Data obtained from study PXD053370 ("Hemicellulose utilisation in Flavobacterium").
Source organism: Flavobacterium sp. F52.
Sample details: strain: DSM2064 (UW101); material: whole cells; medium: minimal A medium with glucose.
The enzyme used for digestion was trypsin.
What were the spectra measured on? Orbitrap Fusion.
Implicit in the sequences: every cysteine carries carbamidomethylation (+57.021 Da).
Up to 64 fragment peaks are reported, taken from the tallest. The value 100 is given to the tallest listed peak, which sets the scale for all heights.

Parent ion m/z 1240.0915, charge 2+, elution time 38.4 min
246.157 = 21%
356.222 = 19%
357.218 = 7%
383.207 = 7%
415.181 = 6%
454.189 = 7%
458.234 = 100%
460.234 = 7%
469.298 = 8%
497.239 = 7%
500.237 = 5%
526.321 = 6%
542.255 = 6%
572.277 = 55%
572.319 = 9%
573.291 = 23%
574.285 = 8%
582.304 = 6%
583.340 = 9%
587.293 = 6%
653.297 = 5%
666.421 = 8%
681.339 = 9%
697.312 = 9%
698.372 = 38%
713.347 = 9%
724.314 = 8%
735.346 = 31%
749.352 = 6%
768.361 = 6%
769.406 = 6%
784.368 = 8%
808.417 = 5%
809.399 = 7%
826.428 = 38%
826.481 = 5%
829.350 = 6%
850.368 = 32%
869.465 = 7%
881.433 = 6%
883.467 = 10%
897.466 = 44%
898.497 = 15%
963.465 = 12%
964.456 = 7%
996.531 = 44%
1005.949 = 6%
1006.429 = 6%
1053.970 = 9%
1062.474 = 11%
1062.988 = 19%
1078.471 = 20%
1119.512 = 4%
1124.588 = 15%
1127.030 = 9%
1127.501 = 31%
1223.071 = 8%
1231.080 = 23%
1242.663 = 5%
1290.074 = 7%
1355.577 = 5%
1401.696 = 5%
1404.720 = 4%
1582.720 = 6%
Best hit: LLEINDGAAVQNYDLDYNPDAR (0.99)
Modified residues: none; Molecular formula: C107H163N29O39; Theoretical neutral mass: 2478.1663 Da; Precursor error: +0.9 ppm; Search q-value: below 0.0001; Precursor neutral mass: 2478.168 Da
Fragment assignments: y4 458.23, y5 572.28, b10 996.53, b9 897.47, b6 698.37, b8 826.43, y7 850.37, y6 735.35, p-H2O²⁺ 1231.08, y2 246.16, y9 1078.47, b3 356.22, b11 1124.59, y8 963.47, y19²⁺ 1062.47, b6-NH3 681.34, b5 583.34, y19-NH3²⁺ 1053.97, b4 469.30, b8-NH3 809.40, a9 869.47, y18²⁺ 1005.95, y13 1582.72, b13 1401.70, b8-H2O 808.42, y11 1355.58